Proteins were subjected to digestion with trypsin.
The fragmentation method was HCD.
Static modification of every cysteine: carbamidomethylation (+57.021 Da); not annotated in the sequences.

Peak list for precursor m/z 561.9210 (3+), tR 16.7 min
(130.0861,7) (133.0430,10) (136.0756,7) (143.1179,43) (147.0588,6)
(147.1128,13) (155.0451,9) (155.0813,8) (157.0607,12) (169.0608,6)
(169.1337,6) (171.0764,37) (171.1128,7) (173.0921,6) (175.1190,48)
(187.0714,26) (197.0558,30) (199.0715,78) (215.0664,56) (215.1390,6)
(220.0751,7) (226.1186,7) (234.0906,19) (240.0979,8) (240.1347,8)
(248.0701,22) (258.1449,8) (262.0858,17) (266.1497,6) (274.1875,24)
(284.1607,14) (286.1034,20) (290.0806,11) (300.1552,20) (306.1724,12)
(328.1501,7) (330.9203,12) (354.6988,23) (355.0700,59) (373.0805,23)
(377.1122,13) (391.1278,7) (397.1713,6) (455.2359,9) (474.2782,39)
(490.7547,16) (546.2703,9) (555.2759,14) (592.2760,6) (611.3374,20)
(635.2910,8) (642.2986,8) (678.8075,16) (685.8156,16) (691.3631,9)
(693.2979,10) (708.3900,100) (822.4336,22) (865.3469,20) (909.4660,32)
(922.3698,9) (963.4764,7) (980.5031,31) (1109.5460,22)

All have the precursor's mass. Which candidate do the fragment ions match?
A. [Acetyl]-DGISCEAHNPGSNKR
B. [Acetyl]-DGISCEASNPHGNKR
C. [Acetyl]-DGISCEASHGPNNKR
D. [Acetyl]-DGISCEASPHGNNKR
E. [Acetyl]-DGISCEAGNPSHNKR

[Acetyl]-DGISCEASNPHGNKR (B). Matched b and y ions per candidate: 11 for A, 17 for B, 13 for C, 13 for D and 11 for E.

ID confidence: 99%
Marked peaks: immonium C(cam) at 133.0430, int GI-CO at 143.1179, int GI at 171.1128, y1 at 175.1190, a2 at 187.0714, b2-H2O at 197.0558, b2 at 215.0664, int SC-CO at 220.0751, int GIS-H2O at 240.1347, int SC at 248.0701, int GIS at 258.1449, int CE-CO at 262.0858, int CE at 290.0806, a3 at 300.1552, y5^2 at 306.1724, b3 at 328.1501, y6^2 at 354.6988, int SCE at 377.1122, b4-H2O at 397.1713, y8^2 at 455.2359, y4 at 474.2782, y9^2 at 490.7547, y10-H2O^2 at 546.2703, y10^2 at 555.2759, y5 at 611.3374, y11^2 at 635.2910, y12^2 at 678.8075, y6-NH3 at 691.3631, y6 at 708.3900, y7 at 822.4336, y8 at 909.4660, y9-NH3 at 963.4764, y9 at 980.5031, y10 at 1109.5460